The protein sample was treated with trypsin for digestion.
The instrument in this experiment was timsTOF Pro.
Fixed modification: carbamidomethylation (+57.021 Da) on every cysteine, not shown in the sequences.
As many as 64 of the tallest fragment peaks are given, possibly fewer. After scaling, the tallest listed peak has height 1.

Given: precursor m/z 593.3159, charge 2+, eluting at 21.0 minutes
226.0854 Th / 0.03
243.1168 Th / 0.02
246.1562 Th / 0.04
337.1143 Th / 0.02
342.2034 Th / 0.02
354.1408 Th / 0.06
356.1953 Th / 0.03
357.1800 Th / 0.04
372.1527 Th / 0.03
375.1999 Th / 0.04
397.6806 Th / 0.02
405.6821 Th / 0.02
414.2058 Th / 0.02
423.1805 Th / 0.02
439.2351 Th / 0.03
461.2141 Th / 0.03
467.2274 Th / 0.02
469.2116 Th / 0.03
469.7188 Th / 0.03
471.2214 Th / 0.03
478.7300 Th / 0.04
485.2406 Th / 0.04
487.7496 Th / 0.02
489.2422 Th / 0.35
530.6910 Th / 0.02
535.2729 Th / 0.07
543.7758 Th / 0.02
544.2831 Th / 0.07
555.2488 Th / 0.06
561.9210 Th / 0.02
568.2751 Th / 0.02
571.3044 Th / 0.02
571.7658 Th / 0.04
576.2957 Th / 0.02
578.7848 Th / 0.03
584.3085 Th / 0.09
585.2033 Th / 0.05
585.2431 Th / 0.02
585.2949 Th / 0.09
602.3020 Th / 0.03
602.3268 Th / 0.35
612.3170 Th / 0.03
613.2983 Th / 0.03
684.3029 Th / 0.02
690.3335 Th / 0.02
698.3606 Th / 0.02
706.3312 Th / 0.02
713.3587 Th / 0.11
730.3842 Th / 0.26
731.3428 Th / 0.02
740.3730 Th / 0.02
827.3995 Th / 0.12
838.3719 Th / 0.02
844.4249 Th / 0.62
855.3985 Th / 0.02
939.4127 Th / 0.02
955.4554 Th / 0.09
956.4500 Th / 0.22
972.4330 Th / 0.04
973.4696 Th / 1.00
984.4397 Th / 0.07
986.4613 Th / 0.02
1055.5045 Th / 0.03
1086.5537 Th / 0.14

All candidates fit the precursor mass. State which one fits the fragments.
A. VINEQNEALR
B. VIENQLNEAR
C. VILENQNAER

Selected: B, VIENQLNEAR.

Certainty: 99%
Interpreted peaks:
  246.1562 y2 +AR
  375.1999 y3 +E
  489.2422 y4 +N
  602.3268 y5 +L
  730.3842 y6 +Q
  844.4249 y7 +N
  973.4696 y8 +E
  1086.5537 y9 +I
  543.7758 y9(2+)
  342.2034 b3 +VIE
  584.3085 b5 +NQ
  585.2949 y5-NH3
  713.3587 y6-NH3
  357.1800 y6-NH3(2+)
  827.3995 y7-NH3
  414.2058 y7-NH3(2+)
  955.4554 y8-H2O
  956.4500 y8-NH3
  478.7300 y8-NH3(2+)
  535.2729 y9-NH3(2+)
  354.1408 int(ENQ-H2O)
  356.1953 int(NQL)
  372.1527 int(ENQ)